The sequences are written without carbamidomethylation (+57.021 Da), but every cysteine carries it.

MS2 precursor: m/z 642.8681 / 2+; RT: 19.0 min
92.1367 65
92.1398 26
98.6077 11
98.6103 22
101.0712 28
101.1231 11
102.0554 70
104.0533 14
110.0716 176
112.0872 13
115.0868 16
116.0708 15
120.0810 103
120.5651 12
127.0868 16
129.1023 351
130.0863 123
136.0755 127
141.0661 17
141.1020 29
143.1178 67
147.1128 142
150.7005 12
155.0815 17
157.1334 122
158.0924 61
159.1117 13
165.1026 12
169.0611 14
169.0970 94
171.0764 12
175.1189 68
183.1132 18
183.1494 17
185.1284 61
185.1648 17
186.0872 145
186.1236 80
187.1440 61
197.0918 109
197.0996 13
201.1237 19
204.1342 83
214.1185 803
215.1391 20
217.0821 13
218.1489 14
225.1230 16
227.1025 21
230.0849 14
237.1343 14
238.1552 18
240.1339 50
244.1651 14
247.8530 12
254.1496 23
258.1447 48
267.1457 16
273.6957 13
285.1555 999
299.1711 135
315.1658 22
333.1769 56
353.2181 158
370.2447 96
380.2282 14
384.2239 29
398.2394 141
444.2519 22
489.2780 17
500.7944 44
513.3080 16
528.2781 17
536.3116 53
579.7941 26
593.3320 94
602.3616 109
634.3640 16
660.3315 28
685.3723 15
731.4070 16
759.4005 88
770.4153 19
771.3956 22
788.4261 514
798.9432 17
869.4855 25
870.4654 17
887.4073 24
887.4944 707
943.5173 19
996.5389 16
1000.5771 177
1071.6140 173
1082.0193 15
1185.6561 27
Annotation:
y1+ +K	147.1128
y3+ +GE	333.1769
y4+ +R	489.2780
y5+ +L	602.3616
y6+ +E	731.4070
y7+ +G	788.4261
y8+ +V	887.4944
y8++	444.2519
y9+ +I	1000.5771
y9++	500.7944
y10+ +A	1071.6140
y10++	536.3116
y11+ +N	1185.6561
y11++	593.3320
b2+ +VN	214.1185
b3+ +A	285.1555
b4+ +I	398.2394
y1-H2O+	129.1023
y1-NH3+	130.0863
y2-H2O+	258.1447
y3-H2O+	315.1658
y7-H2O+	770.4153
y7-NH3+	771.3956
y8-H2O+	869.4855
y8-NH3+	870.4654
b2-NH3+	197.0918
b3-H2O+	267.1457
b4-H2O+	380.2282
a2+	186.1236
a4+	370.2447
AI-CO internal	157.1334
NA-CO internal	158.0924
AI internal	185.1284
NA internal	186.0872
NAI internal	299.1711
E immonium	102.0554
R-NH3 immonium	112.0872
Best match: VNAIVGELRGEK
Assignment confidence: 0.99
Lower-ranked matches: n/a
Modified residues: none
Elemental formula: C55H97N17O18
Backbone bonds with an ion: 10 of 11
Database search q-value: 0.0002
Protein: Transcription termination/antitermination protein NusA (nusA, C7GDL0)
Protein positions: 277-288
Organism: Roseburia intestinalis
Order taken from the database: G10-E11

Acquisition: Taxon: Roseburia intestinalis L1-82. Sample details: strain: L1-82; genome: PRJNA30005; medium: YCFA with 0.5% acetylated galactoglucomannan; time: mid-exponential phase. Digestion was done with trypsin. Instrument = Q Exactive; fragmentation = HCD.